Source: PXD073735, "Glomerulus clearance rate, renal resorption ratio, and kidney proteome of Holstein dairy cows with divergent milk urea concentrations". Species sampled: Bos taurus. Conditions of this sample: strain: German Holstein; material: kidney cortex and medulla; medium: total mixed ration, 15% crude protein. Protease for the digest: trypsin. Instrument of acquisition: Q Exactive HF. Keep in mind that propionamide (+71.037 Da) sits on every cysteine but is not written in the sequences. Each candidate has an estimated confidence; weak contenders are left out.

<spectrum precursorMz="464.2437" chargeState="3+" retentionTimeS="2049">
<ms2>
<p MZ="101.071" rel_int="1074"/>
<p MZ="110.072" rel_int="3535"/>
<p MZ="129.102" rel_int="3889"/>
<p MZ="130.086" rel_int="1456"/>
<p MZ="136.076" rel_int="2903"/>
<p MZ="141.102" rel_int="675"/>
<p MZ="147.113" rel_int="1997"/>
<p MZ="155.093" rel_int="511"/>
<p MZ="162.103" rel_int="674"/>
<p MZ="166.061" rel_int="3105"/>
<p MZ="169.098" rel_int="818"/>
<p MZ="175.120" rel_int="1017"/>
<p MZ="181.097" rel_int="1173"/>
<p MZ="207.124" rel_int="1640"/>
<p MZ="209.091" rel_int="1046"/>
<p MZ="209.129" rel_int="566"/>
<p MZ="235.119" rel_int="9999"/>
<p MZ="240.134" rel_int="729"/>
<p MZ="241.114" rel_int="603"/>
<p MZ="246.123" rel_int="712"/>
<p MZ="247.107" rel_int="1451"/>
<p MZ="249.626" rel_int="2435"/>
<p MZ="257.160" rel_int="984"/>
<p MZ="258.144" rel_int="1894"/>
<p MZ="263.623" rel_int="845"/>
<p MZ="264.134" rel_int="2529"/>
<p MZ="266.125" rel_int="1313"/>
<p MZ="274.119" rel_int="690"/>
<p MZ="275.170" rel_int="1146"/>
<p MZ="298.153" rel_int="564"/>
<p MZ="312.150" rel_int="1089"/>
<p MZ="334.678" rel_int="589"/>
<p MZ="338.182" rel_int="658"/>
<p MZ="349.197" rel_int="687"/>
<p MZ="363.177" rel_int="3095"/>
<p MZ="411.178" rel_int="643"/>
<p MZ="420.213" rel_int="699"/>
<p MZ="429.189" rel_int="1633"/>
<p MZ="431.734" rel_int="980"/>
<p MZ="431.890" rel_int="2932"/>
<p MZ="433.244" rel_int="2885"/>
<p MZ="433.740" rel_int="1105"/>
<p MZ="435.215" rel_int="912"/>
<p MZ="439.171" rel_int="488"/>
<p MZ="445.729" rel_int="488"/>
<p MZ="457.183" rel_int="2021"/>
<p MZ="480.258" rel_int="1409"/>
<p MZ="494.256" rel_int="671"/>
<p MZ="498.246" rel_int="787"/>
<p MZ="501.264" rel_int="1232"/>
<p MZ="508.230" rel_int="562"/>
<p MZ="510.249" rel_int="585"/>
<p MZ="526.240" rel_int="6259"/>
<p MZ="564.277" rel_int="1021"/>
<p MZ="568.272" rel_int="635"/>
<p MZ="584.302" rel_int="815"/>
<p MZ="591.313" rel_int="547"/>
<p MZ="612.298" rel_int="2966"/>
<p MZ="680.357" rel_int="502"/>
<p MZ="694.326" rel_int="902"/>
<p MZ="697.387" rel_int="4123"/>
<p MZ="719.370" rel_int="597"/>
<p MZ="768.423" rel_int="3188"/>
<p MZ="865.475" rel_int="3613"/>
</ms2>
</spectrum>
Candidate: PHQYPALT(-18.01)PEQK
Probability: 0.90
Formula: C64H95N17O18; Calculated monoisotopic mass: 1389.7041 Da; Protein: Fructose-bisphosphate aldolase (ALDOA, A0ABI0NJ70); Location: 83-94; Neutral mass: 1389.709 Da
Fragment ions: [(235.119, "b2"), (526.240, "b4"), (697.387, "y6"), (129.102, "y1-H2O"), (865.475, "y8"), (110.072, "imm. H"), (768.423, "y7"), (363.177, "b3"), (431.890, "y11+++"), (136.076, "imm. Y"), (433.244, "y8++"), (147.113, "y1"), (258.144, "y2-NH3"), (207.124, "a2"), (429.189, "internal HQY"), (130.086, "y1-NH3"), (266.125, "internal HQ"), (501.264, "y4"), (181.097, "internal T(-18.01)P"), (275.170, "y2"), (312.150, "b5++"), (101.071, "imm. Q"), (257.160, "y2-H2O"), (694.326, "b6"), (263.623, "b4++"), (169.098, "internal PA"), (584.302, "y5"), (498.246, "a4"), (349.197, "y6++"), (141.102, "internal PA-CO"), (494.256, "b9++"), (508.230, "b4-H2O"), (591.313, "internal PALT(-18.01)PE"), (680.357, "y6-NH3"), (445.729, "b8++")]